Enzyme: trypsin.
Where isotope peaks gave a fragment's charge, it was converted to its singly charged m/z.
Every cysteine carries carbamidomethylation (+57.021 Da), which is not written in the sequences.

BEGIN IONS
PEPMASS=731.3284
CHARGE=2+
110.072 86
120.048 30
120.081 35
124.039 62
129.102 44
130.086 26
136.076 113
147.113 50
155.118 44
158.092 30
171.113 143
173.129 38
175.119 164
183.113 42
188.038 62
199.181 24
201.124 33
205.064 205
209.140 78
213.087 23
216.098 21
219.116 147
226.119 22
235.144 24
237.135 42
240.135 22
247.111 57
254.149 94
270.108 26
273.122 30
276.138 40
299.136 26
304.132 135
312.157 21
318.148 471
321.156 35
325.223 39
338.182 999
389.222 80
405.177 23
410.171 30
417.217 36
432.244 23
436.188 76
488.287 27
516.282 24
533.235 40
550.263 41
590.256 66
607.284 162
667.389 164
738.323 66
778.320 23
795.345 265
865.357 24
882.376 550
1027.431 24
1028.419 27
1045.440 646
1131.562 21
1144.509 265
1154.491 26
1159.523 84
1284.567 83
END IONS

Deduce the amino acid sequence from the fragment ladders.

The precursor at m/z 731.3284 with charge 2+ has a neutral mass of 1460.642 Da.

y series, read from the C-terminus, beginning at water plus a proton (19.018):
y1 175.119: +156.101 = R
y2 338.182: +163.063 = Y
y4 550.263: +212.081 = a gap (could be D + P, in either order)
y5 607.284: +57.021 = G
y6 738.323: +131.039 = M
y7 795.345: +57.022 = G
y8 882.376: +87.031 = S
y9 1045.440: +163.064 = Y
y10 1144.509: +99.069 = V
Whole peptide (MH+) minus the last y ion: 317.14 = an open gap

Reading the b ions from the N-terminus, with a proton (1.007) as the start:
b2 171.113: +170.106 = a gap (could be A + V, or G + L/I, in either order)
b3 318.148: +147.035 = M(+15.99)
b4 417.217: +99.069 = V

Partial sequence: <170.106>M[Oxidation]VYSGMG<212.081>YR.

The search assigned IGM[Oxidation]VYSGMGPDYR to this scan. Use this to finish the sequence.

170.106 = IG (calculated 170.106)
212.081 = PD (calculated 212.080)
Total: 1460.643 Da calculated, 1460.642 Da from the precursor.

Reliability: 99%
Matched peaks: 175.119: y1; 338.182: y2; 550.263: y4; 607.284: y5; 738.323: y6; 795.345: y7; 882.376: y8; 1045.440: y9; 1144.509: y10; 171.113: b2; 318.148: b3; 417.217: b4; 158.092: y1-NH3; 321.156: y2-NH3; 533.235: y4-NH3; 590.256: y5-NH3; 778.320: y7-NH3; 865.357: y8-NH3; 1027.431: y9-H2O; 1028.419: y9-NH3; 1284.567: y12-CH4SO; 254.149: b3-CH4SO; 516.282: b5-CH4SO; 389.222: a4; 205.064: internal GM[Oxidation]; 213.087: internal PD; 219.116: internal M[Oxidation]V-CO; 247.111: internal M[Oxidation]V; 270.108: internal GPD; 304.132: internal GM[Oxidation]V; 410.171: internal M[Oxidation]VY; 136.076: imm. Y